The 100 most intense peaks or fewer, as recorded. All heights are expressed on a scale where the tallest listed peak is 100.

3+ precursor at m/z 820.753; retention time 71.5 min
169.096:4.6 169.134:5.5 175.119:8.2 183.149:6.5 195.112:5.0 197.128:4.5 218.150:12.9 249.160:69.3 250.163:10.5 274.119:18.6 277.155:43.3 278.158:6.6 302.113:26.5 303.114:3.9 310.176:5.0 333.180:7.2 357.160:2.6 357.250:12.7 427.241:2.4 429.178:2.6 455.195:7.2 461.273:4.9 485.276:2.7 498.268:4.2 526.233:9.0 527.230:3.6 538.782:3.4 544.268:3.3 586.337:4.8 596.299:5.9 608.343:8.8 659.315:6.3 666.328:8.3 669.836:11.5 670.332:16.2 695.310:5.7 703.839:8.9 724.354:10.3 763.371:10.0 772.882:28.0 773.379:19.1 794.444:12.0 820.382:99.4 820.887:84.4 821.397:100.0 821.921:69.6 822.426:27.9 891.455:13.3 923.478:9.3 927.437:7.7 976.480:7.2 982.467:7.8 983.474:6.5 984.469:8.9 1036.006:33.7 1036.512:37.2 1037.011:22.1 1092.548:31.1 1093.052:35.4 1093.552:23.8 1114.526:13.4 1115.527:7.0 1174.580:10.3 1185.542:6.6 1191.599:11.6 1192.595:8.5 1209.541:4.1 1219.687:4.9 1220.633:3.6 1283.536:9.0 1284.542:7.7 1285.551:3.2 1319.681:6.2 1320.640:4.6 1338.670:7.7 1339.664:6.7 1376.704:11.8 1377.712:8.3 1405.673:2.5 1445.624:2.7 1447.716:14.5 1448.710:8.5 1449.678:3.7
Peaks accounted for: 169.10: int(PA), 218.15: y2+, 249.16: a2+, 250.16: a2+ 13C, 277.16: b2+, 278.16: b2+ 13C, 333.18: y3+, 461.27: y4+, 544.27: b5-NH3+, 608.34: y5+, 703.84: b14-H2O++, 794.44: y7+, 923.48: y8+, 1036.01: y20++, 1036.51: y20++ 13C, 1037.01: y20++ 13C2, 1092.55: y21++, 1093.05: y21++ 13C, 1093.55: y21++ 13C2, 1319.68: y12+, 1376.70: y13+, 1377.71: y13+ 13C, 1447.72: y14+, 1448.71: y14+ 13C
Top candidate: LYIGNLSDHAGPADLESVFKDAK, 0.99
Elemental formula: C110H170N28O36
Calculated mass: 2459.2333 Da
Share of listed intensity explained: 35%
Cleavages seen: 11 of 22
Protein: Insulin-like growth factor 2 mRNA-binding protein 3 (Igf2bp3, Q9CPN8)
Measured neutral mass: 2459.237 Da
Residues whose order the peaks leave open: L1-Y2, G4-H9, P12-L15, S17-V18, A22-K23

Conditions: Source species: Mus musculus. Sample conditions: material: nuclear extract; extract: GFP-trap immunoprecipitate. The peptides come from proteins digested with trypsin. Data were collected with HCD fragmentation on Q Exactive HF-X.